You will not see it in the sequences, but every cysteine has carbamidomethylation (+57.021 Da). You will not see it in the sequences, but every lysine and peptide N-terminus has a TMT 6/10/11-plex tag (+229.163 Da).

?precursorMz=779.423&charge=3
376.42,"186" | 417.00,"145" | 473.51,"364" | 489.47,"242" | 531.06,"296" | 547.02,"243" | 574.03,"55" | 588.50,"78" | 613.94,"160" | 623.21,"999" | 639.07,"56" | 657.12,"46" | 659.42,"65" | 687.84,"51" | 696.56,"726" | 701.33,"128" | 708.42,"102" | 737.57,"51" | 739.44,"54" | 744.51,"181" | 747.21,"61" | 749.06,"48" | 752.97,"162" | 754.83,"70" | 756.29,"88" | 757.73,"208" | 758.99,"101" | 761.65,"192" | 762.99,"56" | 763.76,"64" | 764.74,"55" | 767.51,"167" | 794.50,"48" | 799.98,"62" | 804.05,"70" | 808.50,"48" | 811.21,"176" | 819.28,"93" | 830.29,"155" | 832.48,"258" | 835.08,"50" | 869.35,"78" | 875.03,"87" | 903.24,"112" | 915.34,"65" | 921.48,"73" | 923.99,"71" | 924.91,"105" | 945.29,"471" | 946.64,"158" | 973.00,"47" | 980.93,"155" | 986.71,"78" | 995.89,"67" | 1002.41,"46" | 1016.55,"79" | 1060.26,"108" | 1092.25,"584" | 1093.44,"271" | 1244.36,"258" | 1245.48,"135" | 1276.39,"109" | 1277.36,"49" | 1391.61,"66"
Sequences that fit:
1. AASQNMIFPSPGSCAVLK (99%)
Chemical formula: C97[13C]8H172N24[15N]2O29S2; Theoretical neutral mass: 2335.2434 Da; Intensity explained: 63%; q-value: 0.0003; Protein match: E3 ubiquitin-protein ligase MYCBP2 (MYCBP2, O75592); Position in protein: 3177-3194; Species: Homo sapiens; Order not fixed by the main ion series: A1-N5, P9-S10, P11-S13
Peak annotations:
376.42,"186" y1 | 417.00,"145" none | 473.51,"364" b7++ | 489.47,"242" y2 | 531.06,"296" y8++ | 547.02,"243" b8++ | 574.03,"55" none | 588.50,"78" y3 | 613.94,"160" y10-H2O++ | 623.21,"999" y10++ | 639.07,"56" b10++ | 657.12,"46" none | 659.42,"65" y4 | 687.84,"51" none | 696.56,"726" y11++ | 701.33,"128" b5 | 708.42,"102" none | 737.57,"51" none | 739.44,"54" none | 744.51,"181" none | 747.21,"61" none | 749.06,"48" none | 752.97,"162" y12++ | 754.83,"70" none | 756.29,"88" none | 757.73,"208" none | 758.99,"101" none | 761.65,"192" none | 762.99,"56" none | 763.76,"64" none | 764.74,"55" none | 767.51,"167" none | 794.50,"48" none | 799.98,"62" none | 804.05,"70" none | 808.50,"48" none | 811.21,"176" none | 819.28,"93" y5 | 830.29,"155" b14-H2O++ | 832.48,"258" b6 | 835.08,"50" none | 869.35,"78" none | 875.03,"87" b15++ | 903.24,"112" none | 915.34,"65" none | 921.48,"73" none | 923.99,"71" none | 924.91,"105" b16++ | 945.29,"471" b7 | 946.64,"158" none | 973.00,"47" none | 980.93,"155" b17++ | 986.71,"78" none | 995.89,"67" none | 1002.41,"46" none | 1016.55,"79" none | 1060.26,"108" none | 1092.25,"584" b8 | 1093.44,"271" b8 isotope | 1244.36,"258" none | 1245.48,"135" none | 1276.39,"109" b10 | 1277.36,"49" b10 isotope | 1391.61,"66" y11

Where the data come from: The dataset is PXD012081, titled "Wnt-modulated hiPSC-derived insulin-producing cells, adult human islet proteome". Species sampled: Homo sapiens. The sample: run type: fraction series; material: hiPSC-derived pancreatic endocrine cells and adult pancreatic islets (mixed in TMT pool); extract: basic pH reversed-phase peptide fraction. Peptides were generated by digestion with trypsin. Instrument: Orbitrap Fusion; fragmentation: CID. Fragment tolerance: 0.5 m/z.